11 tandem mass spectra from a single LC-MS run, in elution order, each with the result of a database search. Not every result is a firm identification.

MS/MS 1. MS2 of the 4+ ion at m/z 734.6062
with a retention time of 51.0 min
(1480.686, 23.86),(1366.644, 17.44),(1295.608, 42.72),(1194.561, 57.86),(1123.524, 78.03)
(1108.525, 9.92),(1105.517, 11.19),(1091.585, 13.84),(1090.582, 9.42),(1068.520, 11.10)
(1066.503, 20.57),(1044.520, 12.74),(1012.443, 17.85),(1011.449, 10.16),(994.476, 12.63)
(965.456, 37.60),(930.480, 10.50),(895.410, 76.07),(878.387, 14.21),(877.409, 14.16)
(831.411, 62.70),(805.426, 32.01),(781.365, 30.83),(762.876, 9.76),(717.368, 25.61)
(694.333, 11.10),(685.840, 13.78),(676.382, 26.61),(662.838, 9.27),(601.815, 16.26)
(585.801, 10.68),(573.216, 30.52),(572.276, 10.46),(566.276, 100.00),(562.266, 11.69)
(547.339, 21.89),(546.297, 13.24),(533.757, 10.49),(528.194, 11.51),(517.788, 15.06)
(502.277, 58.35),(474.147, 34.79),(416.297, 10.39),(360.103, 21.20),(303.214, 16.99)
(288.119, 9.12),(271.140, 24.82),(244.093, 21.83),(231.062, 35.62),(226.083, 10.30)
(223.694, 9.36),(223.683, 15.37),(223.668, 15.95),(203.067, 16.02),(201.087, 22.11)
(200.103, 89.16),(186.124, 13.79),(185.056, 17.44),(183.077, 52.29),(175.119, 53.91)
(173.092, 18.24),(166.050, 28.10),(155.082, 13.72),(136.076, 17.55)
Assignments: imm(Y) (136.076), internal AT-H2O (155.082), internal AT (173.092), y1 (175.119), b2-NH3 (183.077), b2 (200.103), internal AE (201.087), b3 (271.140), internal ETG (288.119), y2 (303.214), y3 (416.297), y8++ (533.757), y4 (547.339), y9++ (562.266), y5 (676.382), y6 (805.426), y7 (965.456), y8 (1066.503), y18++ (1068.520), y9-H2O (1105.517), y9 (1123.524), y10 (1194.561), y11 (1295.608), y12 (1366.644), y13 (1480.686)
Matches: {"AQAETGEIK(+57.02)GHYLNATAGTC(+57.02)EEMIKR": "doubtful", "AQAETGEIKGH(+57.02)YLNATAGTC(+57.02)EEMIKR": "doubtful"}
Too few site-determining ions to place the modification firmly.

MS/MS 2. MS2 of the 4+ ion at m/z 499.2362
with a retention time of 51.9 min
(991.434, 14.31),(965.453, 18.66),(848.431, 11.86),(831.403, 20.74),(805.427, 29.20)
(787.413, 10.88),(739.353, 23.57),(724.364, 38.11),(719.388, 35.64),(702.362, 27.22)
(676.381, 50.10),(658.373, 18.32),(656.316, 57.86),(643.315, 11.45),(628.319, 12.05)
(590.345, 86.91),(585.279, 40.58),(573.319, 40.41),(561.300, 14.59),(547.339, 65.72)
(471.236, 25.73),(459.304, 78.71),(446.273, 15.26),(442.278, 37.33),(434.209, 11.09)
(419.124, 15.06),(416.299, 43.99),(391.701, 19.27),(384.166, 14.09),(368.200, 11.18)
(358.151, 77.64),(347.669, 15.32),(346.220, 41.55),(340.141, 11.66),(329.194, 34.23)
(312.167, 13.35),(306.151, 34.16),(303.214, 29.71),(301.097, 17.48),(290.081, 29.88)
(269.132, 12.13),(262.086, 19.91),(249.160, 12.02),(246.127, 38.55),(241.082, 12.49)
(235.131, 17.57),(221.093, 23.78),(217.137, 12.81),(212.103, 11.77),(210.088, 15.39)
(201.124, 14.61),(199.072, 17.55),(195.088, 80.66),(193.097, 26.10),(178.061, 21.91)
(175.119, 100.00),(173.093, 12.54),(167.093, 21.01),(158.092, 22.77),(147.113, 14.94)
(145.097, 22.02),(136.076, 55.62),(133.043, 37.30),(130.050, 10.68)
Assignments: imm(C(cam)) (133.043), imm(Y) (136.076), internal AT-CO (145.097), y1-NH3 (158.092), a2 (167.093), internal AT (173.093), y1 (175.119), b2 (195.088), internal TC(+57.02) (262.086), internal C(+57.02)E (290.081), y2-NH3 (329.194), b3-H2O (340.141), y2 (346.220), b3 (358.151), internal C(+57.02)EE (419.124), b9-H2O++ (434.209), y3-NH3 (442.278), y3 (459.304), b4 (471.236), y4-NH3 (573.319), b5 (585.279), y4 (590.345), a6 (628.319), b6 (656.316), y5-NH3 (702.362), y5 (719.388), b7-H2O (739.353), y6-NH3 (831.403), y6 (848.431), y7-NH3 (991.434)
Matches: {"GHYLNATAGTC(+57.02)EEMIK(+43.01)R": "fairly confident"}
Mods: carbamidomethylation on C11 and carbamylation on K16; Monoisotopic mass: 1992.9146 Da; Order not fixed by the main ion series: G1-H2, T7-C11

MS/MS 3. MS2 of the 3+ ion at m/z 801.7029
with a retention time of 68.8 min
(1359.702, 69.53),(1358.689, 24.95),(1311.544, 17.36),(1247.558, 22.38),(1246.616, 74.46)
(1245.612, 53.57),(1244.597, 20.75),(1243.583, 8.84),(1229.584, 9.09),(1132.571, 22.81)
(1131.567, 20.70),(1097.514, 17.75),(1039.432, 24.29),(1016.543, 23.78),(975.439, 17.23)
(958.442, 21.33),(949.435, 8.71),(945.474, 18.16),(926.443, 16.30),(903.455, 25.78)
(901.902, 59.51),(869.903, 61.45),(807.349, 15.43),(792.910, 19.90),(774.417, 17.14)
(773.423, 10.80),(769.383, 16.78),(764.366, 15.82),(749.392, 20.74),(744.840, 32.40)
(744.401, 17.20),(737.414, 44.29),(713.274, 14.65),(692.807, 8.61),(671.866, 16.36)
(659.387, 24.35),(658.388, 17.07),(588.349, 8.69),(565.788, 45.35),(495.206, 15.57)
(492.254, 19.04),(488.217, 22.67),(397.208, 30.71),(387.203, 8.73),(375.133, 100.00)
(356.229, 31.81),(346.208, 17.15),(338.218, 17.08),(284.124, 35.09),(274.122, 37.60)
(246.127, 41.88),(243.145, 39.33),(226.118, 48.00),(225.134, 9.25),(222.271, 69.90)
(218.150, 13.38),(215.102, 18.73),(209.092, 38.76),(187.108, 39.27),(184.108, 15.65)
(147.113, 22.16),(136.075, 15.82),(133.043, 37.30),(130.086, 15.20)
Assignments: y1-NH3 (130.086), imm(C(cam)) (133.043), y1 (147.113), a2 (187.108), b2 (215.102), b3 (375.133), internal C(+57.02)II (387.203), b4 (488.217), internal PVSAH (492.254), y4 (495.206), y6 (713.274), y8-CH4SO (807.349), y18-CH4SO++ (869.903), y18++ (901.902), y19-CH4SO++ (926.443), y19-H2O++ (949.435), y19++ (958.442), y10-CH4SO (975.439), y10 (1039.432), b11-H2O (1131.567), b11-H2O isotope (1132.571), y13 (1311.544)
Matches: {"N(+0.98)VC(+57.02)IIPVSAHGTNPASAAM(+15.99)C(+57.02)GMK": "fairly confident"}
Mods: deamidation on N1, carbamidomethylation on C3, oxidation on M19 and carbamidomethylation on C20; Monoisotopic mass: 2402.0851 Da; Order not fixed by the main ion series: N1-V2, P6-H10, G11-N13, P14-A17, A18-M19, C20-M22

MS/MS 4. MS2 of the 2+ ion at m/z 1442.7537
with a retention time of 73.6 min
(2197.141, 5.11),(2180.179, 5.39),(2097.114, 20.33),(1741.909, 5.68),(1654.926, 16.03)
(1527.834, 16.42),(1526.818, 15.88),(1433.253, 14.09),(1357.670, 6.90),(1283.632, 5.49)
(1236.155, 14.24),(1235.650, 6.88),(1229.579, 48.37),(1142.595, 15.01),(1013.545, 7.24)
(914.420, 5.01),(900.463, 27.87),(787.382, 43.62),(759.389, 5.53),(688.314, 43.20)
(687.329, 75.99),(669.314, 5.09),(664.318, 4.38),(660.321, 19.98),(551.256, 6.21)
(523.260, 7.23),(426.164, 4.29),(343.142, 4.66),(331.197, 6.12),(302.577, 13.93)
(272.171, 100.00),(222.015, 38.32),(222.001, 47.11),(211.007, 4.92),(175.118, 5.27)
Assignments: y3 (331.197), internal PNM (343.142), a5 (523.260), b5 (551.256), a6 (660.321), y7-H2O (669.314), y7 (687.329), b6 (688.314), a7 (759.389), b7 (787.382), b8 (900.463), b9 (1013.545), b10 (1142.595), y12 (1229.579), y23++ (1235.650), y23++ isotope (1236.155), b12-NH3 (1283.632), y13 (1357.670), precursor-H2O++ (1433.253), b14 (1526.818), b14 isotope (1527.834), b15 (1654.926), y17 (1741.909), y20 (2097.114), b20 (2197.141)
Matches: {"ALNDHHVLLEGTLLKPNMVTPGSDSPK isolated at M+1": "fairly confident"}
Mods: none; Monoisotopic mass: 2882.4960 Da; Order not fixed by the main ion series: A1-D4, G11-L14, P16-T20, P21-D24, S25-K27

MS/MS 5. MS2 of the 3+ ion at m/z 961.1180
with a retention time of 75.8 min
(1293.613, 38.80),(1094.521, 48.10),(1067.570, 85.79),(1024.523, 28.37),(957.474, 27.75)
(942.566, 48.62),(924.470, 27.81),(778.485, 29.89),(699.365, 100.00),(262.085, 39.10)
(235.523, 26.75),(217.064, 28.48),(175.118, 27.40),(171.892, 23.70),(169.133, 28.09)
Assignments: b2 (262.085), y18++ (924.470), y9 (957.474), y20++ (1024.523), y10 (1094.521), y12 (1293.613)
Matches: {"M(+15.99)NSGPNTDSLADALAIAQHHDAVTGTEK isolated at M+1": "tentative"}

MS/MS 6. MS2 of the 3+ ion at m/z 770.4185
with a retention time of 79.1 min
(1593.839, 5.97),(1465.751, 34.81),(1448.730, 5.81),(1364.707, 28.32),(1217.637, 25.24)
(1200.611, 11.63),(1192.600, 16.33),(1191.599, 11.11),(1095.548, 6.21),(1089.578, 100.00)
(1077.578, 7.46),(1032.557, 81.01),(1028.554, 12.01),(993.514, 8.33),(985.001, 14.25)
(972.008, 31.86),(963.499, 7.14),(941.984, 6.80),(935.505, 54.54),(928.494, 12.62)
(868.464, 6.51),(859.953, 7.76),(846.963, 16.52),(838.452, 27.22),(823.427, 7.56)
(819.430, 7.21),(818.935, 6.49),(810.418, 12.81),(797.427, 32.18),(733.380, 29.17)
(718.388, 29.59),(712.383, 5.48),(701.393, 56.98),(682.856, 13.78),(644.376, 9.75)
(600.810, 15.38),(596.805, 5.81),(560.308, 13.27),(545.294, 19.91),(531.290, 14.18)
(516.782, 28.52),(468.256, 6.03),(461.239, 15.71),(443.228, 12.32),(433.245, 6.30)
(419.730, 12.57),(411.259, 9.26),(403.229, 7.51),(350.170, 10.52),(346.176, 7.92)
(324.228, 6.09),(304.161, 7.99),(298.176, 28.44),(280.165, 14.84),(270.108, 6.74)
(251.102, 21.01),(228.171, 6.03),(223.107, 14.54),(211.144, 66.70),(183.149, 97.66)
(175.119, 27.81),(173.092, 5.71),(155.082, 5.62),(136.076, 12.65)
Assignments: imm(Y) (136.076), internal GP (155.082), y1 (175.119), a2 (183.149), b2 (211.144), internal SY-CO (223.107), internal SY (251.102), internal PIS-H2O (280.165), internal PIS (298.176), y2 (304.161), b3 (324.228), internal SYV (350.170), y3 (403.229), b4 (411.259), y7++ (419.730), internal PISY (461.239), y8++ (468.256), y9++ (516.782), y4 (531.290), y10++ (545.294), internal PISYV (560.308), y11-NH3++ (600.810), y5 (644.376), y12++ (682.856), y6 (701.393), y13++ (733.380), y14-NH3++ (810.418), y14++ (818.935), y14++ isotope (819.430), y7 (838.452), y15-NH3++ (859.953), y15++ (868.464), y8 (935.505), y17-NH3++ (985.001), y17++ (993.514), y9 (1032.557), y10 (1089.578), y11-NH3 (1200.611), y11 (1217.637), y12 (1364.707), y13-NH3 (1448.730), y13 (1465.751)
Matches: {"IPISYVK(+43.01)TFQGPPHGIQVER": "fairly confident"}
Mods: carbamylation on K7; Monoisotopic mass: 2308.2328 Da; Order not fixed by the main ion series: I1-P2

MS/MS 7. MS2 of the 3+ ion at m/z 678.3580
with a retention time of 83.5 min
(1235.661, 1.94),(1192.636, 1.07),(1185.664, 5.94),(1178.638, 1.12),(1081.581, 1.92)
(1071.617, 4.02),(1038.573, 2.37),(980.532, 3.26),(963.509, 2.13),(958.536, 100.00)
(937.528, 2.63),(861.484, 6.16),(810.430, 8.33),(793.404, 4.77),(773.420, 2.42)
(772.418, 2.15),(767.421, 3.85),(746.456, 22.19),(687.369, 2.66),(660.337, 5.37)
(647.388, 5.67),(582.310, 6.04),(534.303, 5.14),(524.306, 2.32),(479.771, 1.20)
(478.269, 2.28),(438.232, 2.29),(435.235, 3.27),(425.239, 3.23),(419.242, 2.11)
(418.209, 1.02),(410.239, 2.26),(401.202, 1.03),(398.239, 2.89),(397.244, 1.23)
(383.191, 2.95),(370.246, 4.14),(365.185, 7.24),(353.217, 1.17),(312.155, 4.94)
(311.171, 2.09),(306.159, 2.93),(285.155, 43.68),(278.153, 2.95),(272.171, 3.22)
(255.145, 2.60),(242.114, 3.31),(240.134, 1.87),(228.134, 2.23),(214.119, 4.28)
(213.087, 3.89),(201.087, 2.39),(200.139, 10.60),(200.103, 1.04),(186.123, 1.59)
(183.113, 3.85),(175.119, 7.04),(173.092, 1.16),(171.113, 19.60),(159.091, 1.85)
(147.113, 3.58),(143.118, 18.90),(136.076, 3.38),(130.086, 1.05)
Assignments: imm(Y) (136.076), a2 (143.118), b2 (171.113), y1 (175.119), internal GLG (228.134), internal ANV (285.155), y2 (306.159), y3 (419.242), b5-NH3 (438.232), y4 (582.310), y6-NH3 (793.404), y6 (810.430), y8-NH3 (963.509), y8 (980.532), y9 (1081.581), y10 (1178.638), y11 (1235.661)
Matches: {"LGANVGSAQGPTGLGK(+43.01)YLMR": "fairly confident"}
Mods: carbamylation on K16; Monoisotopic mass: 2032.0524 Da; Order not fixed by the main ion series: L1-G2, A3-Q9, G13-L14, G15-K16

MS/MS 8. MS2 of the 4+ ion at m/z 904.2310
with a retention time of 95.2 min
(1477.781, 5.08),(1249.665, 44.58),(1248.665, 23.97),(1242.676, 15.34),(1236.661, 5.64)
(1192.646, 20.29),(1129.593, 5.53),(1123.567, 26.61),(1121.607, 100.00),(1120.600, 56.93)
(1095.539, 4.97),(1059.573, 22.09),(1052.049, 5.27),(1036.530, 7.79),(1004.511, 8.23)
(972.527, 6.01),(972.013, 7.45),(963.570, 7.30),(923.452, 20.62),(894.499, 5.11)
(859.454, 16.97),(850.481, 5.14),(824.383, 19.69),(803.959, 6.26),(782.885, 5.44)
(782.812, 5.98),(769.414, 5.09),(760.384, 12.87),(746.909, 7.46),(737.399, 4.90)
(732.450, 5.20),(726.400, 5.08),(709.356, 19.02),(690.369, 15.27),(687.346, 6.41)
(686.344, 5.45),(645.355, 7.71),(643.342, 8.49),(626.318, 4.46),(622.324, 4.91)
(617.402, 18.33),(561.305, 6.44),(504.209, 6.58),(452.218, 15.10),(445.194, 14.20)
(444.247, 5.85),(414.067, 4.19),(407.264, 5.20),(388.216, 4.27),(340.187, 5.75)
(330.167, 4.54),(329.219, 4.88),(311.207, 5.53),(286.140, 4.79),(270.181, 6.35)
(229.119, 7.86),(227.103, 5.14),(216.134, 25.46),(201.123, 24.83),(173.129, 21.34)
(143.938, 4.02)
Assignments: b2 (216.134), b3-H2O (311.207), b3 (329.219), internal PEL (340.187), y4-CH4SO (388.216), b4 (444.247), y4 (452.218), y6 (622.324), b6-NH3 (626.318), b6 (643.342), y7-CH4SO (645.355), b12++ (690.369), y7 (709.356), internal PELFIH (737.399), b13++ (746.909), y8-CH4SO (760.384), y8 (824.383), y9-CH4SO (859.454), y9 (923.452), y10 (1036.530), y11-CH4SO (1059.573), y11 (1123.567), b10 (1129.593), y12 (1236.661), b11 (1242.676)
Matches: {"SKLDAQPELFIHIIPDKTNNTLSIVDSGIGM(+15.99)TK isolated at M+2": "fairly confident", "SKLDAQPELFIHIIPDKTN(+0.98)NTLSIVDSGIGM(+15.99)TK isolated at M+1": "doubtful", "SKLDAQPELFIHIIPDKTNN(+0.98)TLSIVDSGIGM(+15.99)TK isolated at M+1": "doubtful"}
A deamidated peptide is hard to tell from a heavier isotope of the unmodified one.
Mods: oxidation on M31; Monoisotopic mass: 3610.8916 Da; Order not fixed by the main ion series: S1-K2, A5-Q6, P7-F10, I14-T21, G28-I29, G30-K33

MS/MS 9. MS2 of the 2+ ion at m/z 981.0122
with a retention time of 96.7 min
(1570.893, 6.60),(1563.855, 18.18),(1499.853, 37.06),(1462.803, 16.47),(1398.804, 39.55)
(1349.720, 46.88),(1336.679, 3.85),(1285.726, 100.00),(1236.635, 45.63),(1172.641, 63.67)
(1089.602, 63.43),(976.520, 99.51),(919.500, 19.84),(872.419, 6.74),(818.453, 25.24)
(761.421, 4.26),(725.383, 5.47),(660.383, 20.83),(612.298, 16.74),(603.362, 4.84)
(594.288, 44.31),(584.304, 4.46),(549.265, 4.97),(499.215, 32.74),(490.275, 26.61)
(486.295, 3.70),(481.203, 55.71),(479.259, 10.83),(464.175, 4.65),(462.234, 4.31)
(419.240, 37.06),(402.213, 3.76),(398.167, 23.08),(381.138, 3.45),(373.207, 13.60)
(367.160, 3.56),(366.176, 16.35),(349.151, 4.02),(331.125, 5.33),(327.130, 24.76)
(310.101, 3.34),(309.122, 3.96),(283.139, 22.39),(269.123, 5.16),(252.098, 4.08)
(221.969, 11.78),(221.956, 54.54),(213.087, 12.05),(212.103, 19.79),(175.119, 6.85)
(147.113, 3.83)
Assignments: none
Matches: none found

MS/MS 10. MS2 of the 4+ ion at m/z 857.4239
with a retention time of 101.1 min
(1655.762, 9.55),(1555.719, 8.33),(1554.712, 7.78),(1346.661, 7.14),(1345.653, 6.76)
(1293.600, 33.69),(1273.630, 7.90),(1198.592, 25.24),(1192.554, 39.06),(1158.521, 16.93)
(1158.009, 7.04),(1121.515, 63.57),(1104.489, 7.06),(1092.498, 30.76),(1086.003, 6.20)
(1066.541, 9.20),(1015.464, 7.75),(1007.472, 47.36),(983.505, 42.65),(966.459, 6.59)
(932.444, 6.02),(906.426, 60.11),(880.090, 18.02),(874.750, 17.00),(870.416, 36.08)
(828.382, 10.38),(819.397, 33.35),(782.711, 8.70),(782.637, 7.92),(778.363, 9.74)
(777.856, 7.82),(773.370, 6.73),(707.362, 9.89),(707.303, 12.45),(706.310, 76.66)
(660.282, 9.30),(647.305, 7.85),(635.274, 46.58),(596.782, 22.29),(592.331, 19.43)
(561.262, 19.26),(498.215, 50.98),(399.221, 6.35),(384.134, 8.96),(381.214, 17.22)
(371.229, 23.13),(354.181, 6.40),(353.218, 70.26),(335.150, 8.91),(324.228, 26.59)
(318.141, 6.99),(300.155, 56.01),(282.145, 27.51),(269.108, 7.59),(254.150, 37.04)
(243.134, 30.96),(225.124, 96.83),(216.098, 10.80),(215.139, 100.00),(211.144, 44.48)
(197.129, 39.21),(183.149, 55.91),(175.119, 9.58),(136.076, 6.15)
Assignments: imm(Y) (136.076), y1 (175.119), internal TGG (216.098), internal GVP (254.150), internal ELG-H2O (282.145), internal ELG (300.155), y4++ (318.141), internal PII (324.228), y2 (335.150), y3 (498.215), y9++ (561.262), y10++ (596.782), y4 (635.274), y11++ (647.305), y5 (706.310), y14++ (777.856), y14++ isotope (778.363), y6 (819.397), y15++ (828.382), y7 (906.426), y17++ (966.459), y8 (1007.472), y18-NH3++ (1015.464), y19++ (1092.498), y9-NH3 (1104.489), y9 (1121.515), y10 (1192.554), y11 (1293.600), y14 (1554.712), y14 isotope (1555.719), y15 (1655.762)
Matches: {"FARELGVPIIM(+15.99)HDYLTGGFTANTSLAHYC(+57.02)R": "confident"}
Mods: oxidation on M11 and carbamidomethylation on C29; Monoisotopic mass: 3425.6649 Da; Specificity: one end was not made by the enzyme; Order not fixed by the main ion series: F1-M11, H12-D13, Y14-L15, G17-F19

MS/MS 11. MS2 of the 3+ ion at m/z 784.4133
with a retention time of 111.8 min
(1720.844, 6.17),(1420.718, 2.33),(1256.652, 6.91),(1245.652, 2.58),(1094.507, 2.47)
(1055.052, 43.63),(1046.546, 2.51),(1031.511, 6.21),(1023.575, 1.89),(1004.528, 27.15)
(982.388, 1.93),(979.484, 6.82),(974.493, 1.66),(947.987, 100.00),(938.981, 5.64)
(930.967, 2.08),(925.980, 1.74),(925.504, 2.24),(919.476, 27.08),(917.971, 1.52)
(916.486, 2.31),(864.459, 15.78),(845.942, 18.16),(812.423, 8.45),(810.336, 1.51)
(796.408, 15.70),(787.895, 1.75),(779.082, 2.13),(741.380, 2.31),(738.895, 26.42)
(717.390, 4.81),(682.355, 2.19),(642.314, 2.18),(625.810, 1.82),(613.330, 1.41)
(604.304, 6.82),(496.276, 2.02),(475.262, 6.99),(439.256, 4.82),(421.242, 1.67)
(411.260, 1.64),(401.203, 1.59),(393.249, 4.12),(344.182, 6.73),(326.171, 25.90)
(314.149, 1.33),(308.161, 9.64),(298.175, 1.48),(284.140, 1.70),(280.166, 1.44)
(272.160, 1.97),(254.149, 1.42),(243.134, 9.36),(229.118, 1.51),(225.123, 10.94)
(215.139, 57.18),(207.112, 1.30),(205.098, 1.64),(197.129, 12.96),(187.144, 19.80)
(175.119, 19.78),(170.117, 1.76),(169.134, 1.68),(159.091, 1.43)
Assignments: y1 (175.119), internal GF (205.098), a2 (215.139), b2-H2O (225.123), internal DL (229.118), b2 (243.134), internal TLG-H2O (254.149), internal TLG (272.160), b3-H2O (326.171), b3 (344.182), b4-H2O (439.256), y3 (475.262), b5-H2O (496.276), y4 (604.304), y9++ (625.810), y10++ (682.355), y5 (717.390), y11++ (738.895), y12-NH3++ (787.895), y12++ (796.408), y13++ (845.942), y6 (864.459), y14++ (919.476), b16++ (938.981), y15++ (947.987), y7 (979.484), y16++ (1004.528), y17-NH3++ (1046.546), y17++ (1055.052), y8 (1094.507)
Matches: {"EITLGFVDLLRDDFIEK(+57.02)DR": "leaning"}

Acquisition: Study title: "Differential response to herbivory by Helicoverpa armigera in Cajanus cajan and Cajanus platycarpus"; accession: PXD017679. This one is from Cajanus cajan. Leaf protein extraction, FASP digestion with trypsin, C18 stage-tip cleanup, LC-MS/MS on Q Exactive HF. Experimental condition: material: leaf. Protease for the digest: trypsin. Spectra were acquired on Q Exactive HF.